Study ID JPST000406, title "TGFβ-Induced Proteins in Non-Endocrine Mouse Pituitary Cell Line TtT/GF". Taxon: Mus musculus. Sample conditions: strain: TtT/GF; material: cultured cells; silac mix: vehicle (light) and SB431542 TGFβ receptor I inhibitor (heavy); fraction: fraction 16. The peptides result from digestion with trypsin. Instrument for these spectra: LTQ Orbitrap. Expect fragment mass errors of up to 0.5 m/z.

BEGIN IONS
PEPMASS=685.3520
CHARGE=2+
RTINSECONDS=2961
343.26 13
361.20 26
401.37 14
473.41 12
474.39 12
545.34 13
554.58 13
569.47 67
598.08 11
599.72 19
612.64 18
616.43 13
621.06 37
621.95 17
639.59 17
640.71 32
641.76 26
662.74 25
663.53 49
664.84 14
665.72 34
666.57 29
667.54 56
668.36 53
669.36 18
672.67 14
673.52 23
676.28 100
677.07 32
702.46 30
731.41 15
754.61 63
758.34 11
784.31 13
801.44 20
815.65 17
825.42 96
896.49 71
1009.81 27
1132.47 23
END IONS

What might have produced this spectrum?
C(cam)SILAAANPAYGR(+6)
Confidence: 99%

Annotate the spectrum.
- 343.26: b3-18
- 361.20: b3
- 401.37: y3
- 545.34: b5
- 569.47: y5
- 616.43: b6
- 676.28: prec-18^2
- 754.61: y7
- 784.31: b8-17
- 801.44: b8
- 825.42: y8
- 896.49: y9
- 1009.81: y10
- 1132.47: b11

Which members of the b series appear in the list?
b3, b5, b6, b8 and b11.

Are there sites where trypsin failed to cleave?
No.